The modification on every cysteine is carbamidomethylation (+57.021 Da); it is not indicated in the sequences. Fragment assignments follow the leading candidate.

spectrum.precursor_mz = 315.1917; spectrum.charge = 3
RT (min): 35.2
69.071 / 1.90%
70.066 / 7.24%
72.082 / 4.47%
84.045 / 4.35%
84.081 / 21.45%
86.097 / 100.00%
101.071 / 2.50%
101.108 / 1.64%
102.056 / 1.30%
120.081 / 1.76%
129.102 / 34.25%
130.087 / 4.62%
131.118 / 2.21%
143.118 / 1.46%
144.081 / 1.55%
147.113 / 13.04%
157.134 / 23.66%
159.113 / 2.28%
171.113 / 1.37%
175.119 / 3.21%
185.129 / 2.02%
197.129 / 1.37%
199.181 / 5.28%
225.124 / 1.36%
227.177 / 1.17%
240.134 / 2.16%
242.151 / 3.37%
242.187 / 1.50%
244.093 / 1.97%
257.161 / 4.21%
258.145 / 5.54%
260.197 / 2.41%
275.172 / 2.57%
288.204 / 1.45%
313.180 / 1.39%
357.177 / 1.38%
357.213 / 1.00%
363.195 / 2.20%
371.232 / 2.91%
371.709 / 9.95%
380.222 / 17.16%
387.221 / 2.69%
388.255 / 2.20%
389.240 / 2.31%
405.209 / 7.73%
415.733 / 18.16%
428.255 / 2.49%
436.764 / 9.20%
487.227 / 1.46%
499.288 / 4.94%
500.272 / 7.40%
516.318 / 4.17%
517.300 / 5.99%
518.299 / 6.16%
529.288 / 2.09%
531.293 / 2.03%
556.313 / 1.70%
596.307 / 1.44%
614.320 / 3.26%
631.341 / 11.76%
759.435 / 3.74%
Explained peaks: 147.113 [y1], 275.172 [y2], 388.255 [y3], 516.318 [y4], 631.341 [y5], 759.435 [y6], 380.222 [y6^2+], 436.764 [y7^2+], 185.129 [b2], 428.255 [b4], 556.313 [b5], 129.102 [y1-18], 130.087 [y1-17], 257.161 [y2-18], 258.145 [y2-17], 371.232 [y3-17], 499.288 [y4-17], 614.320 [y5-17], 371.709 [y6-17^2+], 157.134 [a2], 242.151 [QL internal], 242.187 [IK internal], 244.093 [DQ internal], 357.177 [DQL internal], 357.213 [IKD internal], 84.045 [immonium Q-17], 84.081 [immonium K-17], 86.097 [immonium L/I], 101.071 [immonium Q], 101.108 [immonium K]
ID: AIKDQLQK - 99%
Monoisotopic mass: 942.5498 Da
Precursor mass error: +3.6 ppm
Cleavages seen: 7 of 7
Observed mass: 942.553 Da
Order not shown by the fragments: none

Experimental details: The biological material was derived from Homo sapiens. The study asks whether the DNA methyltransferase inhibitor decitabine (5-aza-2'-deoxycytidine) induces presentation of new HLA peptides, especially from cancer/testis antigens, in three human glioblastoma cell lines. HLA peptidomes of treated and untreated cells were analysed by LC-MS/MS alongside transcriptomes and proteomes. The sample: material: glioblastoma cell line cells. Fragmentation was done with HCD.